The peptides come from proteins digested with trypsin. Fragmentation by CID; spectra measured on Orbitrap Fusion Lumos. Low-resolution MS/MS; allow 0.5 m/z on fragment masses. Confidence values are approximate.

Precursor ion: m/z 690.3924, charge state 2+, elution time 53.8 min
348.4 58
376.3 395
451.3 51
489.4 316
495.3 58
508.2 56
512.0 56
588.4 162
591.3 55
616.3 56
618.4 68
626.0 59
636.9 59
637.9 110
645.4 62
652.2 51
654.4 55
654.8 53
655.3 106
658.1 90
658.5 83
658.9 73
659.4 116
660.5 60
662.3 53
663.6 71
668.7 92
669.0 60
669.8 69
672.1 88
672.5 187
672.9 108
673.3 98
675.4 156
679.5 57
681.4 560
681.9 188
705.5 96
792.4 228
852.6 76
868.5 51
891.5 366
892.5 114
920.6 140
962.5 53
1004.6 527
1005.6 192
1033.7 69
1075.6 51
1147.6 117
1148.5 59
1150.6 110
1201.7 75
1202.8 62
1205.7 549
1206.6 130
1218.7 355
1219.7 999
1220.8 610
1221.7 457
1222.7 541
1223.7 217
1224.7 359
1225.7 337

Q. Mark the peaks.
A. 618.4 y6, 705.5 y7 +S, 792.4 y8 +S, 891.5 y9 +V, 1004.6 y10 +I, 376.3 b1 +[TMTpro]-A, 489.4 b2 +I, 588.4 b3 +V, 675.4 b4 +S, 920.6 b7 +SGT, 1033.7 b8 +L, 1205.7 b10 +GD, 658.5 b4-NH3, 348.4 a1, 681.4 precursor-H2O^2+, 892.5 y9 isotope, 1005.6 y10 isotope, 1206.6 b10 isotope

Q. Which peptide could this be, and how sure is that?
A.
  [TMTpro]-AIVSSGTLGDR [0.99]

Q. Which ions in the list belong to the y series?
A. y6, y7, y8, y9 and y10.

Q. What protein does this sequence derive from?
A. CCAAT/enhancer-binding protein zeta (CEBPZ, Q03701), residues 237 to 247.

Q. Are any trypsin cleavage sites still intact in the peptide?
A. Count: 0.